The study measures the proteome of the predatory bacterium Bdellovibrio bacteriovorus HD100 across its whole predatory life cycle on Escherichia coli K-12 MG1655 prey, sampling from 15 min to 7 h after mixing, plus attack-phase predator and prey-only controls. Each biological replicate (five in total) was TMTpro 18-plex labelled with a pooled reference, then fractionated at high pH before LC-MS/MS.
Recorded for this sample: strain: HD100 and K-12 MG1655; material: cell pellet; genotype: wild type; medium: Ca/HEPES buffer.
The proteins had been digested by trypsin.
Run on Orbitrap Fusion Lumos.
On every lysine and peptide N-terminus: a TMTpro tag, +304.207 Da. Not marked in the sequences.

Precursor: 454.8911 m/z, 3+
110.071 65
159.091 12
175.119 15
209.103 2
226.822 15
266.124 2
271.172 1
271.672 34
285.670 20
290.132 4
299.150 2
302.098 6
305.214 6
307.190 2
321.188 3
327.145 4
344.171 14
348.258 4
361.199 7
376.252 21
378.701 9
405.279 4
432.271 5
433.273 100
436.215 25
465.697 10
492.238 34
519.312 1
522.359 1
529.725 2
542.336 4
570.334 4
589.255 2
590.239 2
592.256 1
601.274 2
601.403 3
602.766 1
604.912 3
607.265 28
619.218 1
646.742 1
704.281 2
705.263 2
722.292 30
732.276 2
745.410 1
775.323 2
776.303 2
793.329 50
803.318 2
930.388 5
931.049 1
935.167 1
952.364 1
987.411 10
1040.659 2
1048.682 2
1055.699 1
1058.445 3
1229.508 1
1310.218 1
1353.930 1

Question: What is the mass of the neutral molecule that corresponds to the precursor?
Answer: The value is 1361.651 Da, the product of (m/z − 1.00728) and 3.

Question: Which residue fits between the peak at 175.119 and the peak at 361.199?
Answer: Difference 186.080, in line with tryptophan (W) (residue mass 186.079).

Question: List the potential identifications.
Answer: AGHADDMWR
Assignment confidence: 99%

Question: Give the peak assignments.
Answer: {"H immonium": 110.07, "W immonium": 159.09, "y1": 175.12, "int HA": 209.10, "int GHA": 266.12, "b3++": 285.67, "int ADD": 302.10, "cleaved tag": 305.21, "b4++": 321.19, "y2-NH3": 344.17, "a1": 348.26, "y2": 361.20, "b1": 376.25, "b5++": 378.70, "a2": 405.28, "b2": 433.27, "b6++": 436.22, "y7++": 465.70, "y3": 492.24, "a3": 542.34, "b3": 570.33, "y4-H2O": 589.26, "y4-NH3": 590.24, "y4": 607.27, "y5-H2O": 704.28, "y5-NH3": 705.26, "y5": 722.29, "y6-H2O": 775.32, "y6-NH3": 776.30, "y6": 793.33, "y7": 930.39, "y8": 987.41}

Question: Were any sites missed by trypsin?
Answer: No missed cleavages.

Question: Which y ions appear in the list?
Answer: y1, y2, y3, y4, y5, y6, y7 and y8.

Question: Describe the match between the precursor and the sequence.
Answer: The deviation from the calculated m/z of 454.8896 is +3.2 ppm.